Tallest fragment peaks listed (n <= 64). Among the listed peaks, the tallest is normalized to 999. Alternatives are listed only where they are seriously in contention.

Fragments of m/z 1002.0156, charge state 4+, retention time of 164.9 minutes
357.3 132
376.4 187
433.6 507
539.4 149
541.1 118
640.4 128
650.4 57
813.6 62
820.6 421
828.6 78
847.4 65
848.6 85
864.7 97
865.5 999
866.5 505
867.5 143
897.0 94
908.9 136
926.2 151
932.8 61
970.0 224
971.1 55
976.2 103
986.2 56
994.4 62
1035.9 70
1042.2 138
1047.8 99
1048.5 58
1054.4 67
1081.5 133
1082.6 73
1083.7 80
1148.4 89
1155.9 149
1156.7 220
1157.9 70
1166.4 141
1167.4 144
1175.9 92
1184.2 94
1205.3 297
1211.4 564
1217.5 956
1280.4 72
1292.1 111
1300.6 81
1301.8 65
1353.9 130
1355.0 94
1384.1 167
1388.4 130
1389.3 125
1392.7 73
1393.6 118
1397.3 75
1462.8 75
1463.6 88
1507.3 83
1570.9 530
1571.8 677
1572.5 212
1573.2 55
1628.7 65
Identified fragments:
y5	865.5
b26(2+)	1570.9
y5(2+)	433.6
y5+i	866.5
y1	376.4
y2	539.4
y26(3+)	1155.9
y7	1081.5
b3	357.3
b23-H2O(2+)	1388.4
b22(2+)	1353.9
y3	640.4
y18(2+)	1175.9
b19(2+)	1148.4
y5-NH3	848.6
b18(2+)	1083.7
b13(2+)	828.6
b23(2+)	1397.3
b24(2+)	1462.8
y7+i	1082.6
b21(2+)	1280.4
y9(2+)	650.4
ID: DQIPSPGLM[Oxidation]VFPK[TMT6plex]PQTALEYTFSMSEPQTYK[TMT6plex]
Est. probability: 55%
Other contenders: DQIPSP[Oxidation]GLMVFPK[TMT6plex]PQTALEYTFSMSEPQTYK[TMT6plex] (confidence 40%)
Too few site-determining ions to place the modification firmly.
Source protein: Sodium/potassium-transporting ATPase subunit beta-3 (Atp1b3, P97370); Position in protein: 74-104; Taxon: Mus musculus

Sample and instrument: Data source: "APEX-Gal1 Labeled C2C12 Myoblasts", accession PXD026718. In terms of species, the sample is from Mus musculus. The sample: strain: C2C12; material: myoblast cells; treatment: APEX-galectin-1 proximity labeling; extract: streptavidin enrichment of biotinylated proteins. Enzyme: trypsin. The mass spectrometer used was Orbitrap Fusion, with CID as the fragmentation method. Expect fragment mass errors of up to 0.5 m/z.